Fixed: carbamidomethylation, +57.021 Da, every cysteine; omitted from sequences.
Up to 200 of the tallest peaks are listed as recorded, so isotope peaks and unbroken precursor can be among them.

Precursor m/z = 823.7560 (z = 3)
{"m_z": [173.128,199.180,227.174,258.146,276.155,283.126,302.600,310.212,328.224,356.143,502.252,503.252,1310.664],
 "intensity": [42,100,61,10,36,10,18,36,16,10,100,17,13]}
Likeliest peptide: LITVDAADTFLGHLQGVTDPEEK
Match probability: 0.60
Neutral mass: 2468.246 Da
What each peak is:
mz,ion
199.180,a2
227.174,b2
258.146,y2-H2O
276.155,y2
310.212,b3-H2O
328.224,b3
356.143,internal PEE
502.252,y4
503.252,y4 isotope

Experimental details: Material from Microbacterium sp. was analysed. Shotgun proteomics of the bacterium Microbacterium sp. Viu2A exposed to 10 µM uranyl nitrate versus an unexposed control. Cells were sampled 30 min, 4 h and 24 h after exposure, and proteins were identified against a database derived from the strain's complete genome. Experimental condition: strain: Viu2A. Proteolytic enzyme: trypsin. Source instrument: Q Exactive HF.